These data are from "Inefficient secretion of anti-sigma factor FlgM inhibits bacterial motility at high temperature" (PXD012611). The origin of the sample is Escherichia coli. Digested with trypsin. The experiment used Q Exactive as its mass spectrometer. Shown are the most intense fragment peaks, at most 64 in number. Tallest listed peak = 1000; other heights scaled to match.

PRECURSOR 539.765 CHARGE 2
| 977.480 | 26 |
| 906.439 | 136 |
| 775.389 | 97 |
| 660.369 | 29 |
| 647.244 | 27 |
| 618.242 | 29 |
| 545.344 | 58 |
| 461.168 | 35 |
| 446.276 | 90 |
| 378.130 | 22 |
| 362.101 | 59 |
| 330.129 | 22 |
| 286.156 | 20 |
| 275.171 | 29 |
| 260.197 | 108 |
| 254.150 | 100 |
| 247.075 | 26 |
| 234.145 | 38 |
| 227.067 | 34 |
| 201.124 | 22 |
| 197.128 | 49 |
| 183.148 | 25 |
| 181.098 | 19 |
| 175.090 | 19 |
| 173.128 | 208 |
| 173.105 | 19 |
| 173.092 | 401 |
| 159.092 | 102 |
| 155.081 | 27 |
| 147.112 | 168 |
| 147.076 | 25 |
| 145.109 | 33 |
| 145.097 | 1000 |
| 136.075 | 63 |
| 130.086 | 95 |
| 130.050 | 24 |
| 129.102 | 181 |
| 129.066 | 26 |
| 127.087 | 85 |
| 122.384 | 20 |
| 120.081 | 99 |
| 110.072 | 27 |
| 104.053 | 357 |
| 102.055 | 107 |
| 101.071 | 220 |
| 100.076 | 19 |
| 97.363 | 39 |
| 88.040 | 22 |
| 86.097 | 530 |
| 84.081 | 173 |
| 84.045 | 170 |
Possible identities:
  TAMDDVWLK (near certain)
PTMs: none
Molecular formula: C48H75N11O15S
Monoisotopic mass: 1077.5165 Da
Backbone bonds with an ion: 8 of 8
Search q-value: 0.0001
Annotation: a2 at 145.097, imm(L/I) at 86.097, b2 at 173.092, imm(M) at 104.053, y1-H2O at 129.102, imm(K-NH3) at 84.081, y1 at 147.112, y7 at 906.439, y2 at 260.197, imm(W) at 159.092, y6 at 775.389, y1-NH3 at 130.086, y3 at 446.276, int(MDD) at 362.101, y4 at 545.344, int(MDDV) at 461.168, y5 at 660.369, b2-H2O at 155.081, y8 at 977.480, int(MD) at 247.075, int(DDV) at 330.129, imm(D) at 88.040, int(VW) at 286.156